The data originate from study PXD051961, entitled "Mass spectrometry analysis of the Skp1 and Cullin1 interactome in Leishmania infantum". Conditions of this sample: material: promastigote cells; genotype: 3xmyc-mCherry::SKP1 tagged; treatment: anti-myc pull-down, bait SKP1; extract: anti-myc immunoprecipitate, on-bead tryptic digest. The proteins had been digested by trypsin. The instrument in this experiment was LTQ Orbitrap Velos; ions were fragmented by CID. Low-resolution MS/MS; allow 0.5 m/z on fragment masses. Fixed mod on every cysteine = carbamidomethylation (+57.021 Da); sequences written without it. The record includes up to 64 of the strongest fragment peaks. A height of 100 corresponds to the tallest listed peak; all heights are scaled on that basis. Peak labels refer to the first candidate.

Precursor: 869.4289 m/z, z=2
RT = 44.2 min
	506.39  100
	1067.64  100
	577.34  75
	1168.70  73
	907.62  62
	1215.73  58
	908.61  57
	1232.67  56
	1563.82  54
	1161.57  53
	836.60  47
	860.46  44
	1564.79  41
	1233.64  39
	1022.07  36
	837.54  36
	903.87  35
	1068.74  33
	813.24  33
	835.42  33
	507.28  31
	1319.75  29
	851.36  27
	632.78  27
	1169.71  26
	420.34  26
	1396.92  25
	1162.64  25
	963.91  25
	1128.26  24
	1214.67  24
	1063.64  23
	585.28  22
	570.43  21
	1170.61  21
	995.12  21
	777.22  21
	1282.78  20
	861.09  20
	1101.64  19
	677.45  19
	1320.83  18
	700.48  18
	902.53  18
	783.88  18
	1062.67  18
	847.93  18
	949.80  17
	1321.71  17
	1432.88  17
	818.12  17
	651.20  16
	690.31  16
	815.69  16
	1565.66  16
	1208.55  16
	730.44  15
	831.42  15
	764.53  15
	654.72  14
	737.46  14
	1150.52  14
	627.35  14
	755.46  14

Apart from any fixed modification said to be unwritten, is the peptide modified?
No, none to report.

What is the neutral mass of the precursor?
From (m/z − 1.00728) × 2 we get 1736.843 Da.

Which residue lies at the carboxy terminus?
R (arginine).

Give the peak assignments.
y4 (506.39), y5 (577.34), y7 (836.60), y8 (907.62), y9 (1067.64), y10 (1168.70), y13 2+ (755.46), b5 (570.43), b7 (831.42), b8 (902.53), b9 (1062.67), b10 (1161.57), b11 (1232.67), b12 (1319.75), b14 (1563.82), b11-H2O (1214.67), parent-H2O 2+ (860.46), y4 13C (507.28), y9 13C (1068.74), b10 13C (1162.64), y10 13C (1169.71), b11 13C (1233.64), b12 13C (1320.83), b14 13C (1564.79)

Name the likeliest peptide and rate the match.
DLLDLTCACVASMIR
Match probability: 90%

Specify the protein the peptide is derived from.
SKP1-like_protein (LINF_110018100, A0A6L0WK79), residues 134 to 148.